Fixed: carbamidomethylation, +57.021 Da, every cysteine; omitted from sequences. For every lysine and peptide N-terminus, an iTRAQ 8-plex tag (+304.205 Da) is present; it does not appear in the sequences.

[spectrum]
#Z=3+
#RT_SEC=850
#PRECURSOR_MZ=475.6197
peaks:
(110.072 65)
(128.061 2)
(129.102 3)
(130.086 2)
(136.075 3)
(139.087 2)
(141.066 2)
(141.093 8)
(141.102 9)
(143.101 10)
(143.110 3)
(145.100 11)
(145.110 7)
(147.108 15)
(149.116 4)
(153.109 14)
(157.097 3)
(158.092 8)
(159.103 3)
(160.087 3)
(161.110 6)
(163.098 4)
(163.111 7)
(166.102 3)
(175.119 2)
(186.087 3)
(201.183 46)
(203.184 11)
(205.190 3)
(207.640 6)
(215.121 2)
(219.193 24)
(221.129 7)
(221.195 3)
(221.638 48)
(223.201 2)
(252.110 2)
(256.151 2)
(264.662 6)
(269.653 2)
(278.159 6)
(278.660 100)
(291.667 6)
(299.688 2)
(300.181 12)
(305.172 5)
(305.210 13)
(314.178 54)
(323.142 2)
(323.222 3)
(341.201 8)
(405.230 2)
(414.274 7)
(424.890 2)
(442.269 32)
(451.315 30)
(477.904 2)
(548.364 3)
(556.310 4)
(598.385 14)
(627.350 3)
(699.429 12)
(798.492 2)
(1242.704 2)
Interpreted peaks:
- y1 +K, 451.315
- y2 +F, 598.385
- y3 +T, 699.429
- y4 +V, 798.492
- b1 +H, 442.269
- b1^2, 221.638
- b2 +N, 556.310
- b2^2, 278.660
- b3 +A, 627.350
- b3^2, 314.178
- b2-H2O^2, 269.653
- b3-H2O^2, 305.172
- b5-H2O^2, 405.230
- a1, 414.274
- int. NA-CO, 158.092
- int. NA, 186.087
- imm. H, 110.072
- whole tag, 305.210
Putative peptide: HNAVTFK - highly likely, 95%
Molecular formula: C51[13C]14H105N17[15N]2O16; Calculated mass: 1423.8397 Da; Mass error: -1.7 ppm; Bond coverage: 6 of 6; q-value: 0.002; Source protein: Uncharacterized protein (PCOR1329_LOCUS5462, A0ABN9PS39); Position in protein: 388-394

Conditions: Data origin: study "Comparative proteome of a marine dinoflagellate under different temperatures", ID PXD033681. Species: Prorocentrum donghaiense. Sample details: material: cells; medium: K medium in filtered seawater (30 psu); itraq mix: 19, 22, 25 and 28 °C, two biological replicates each. Digestion enzyme: trypsin. The mass spectrometer used was Q Exactive, with HCD as the fragmentation method.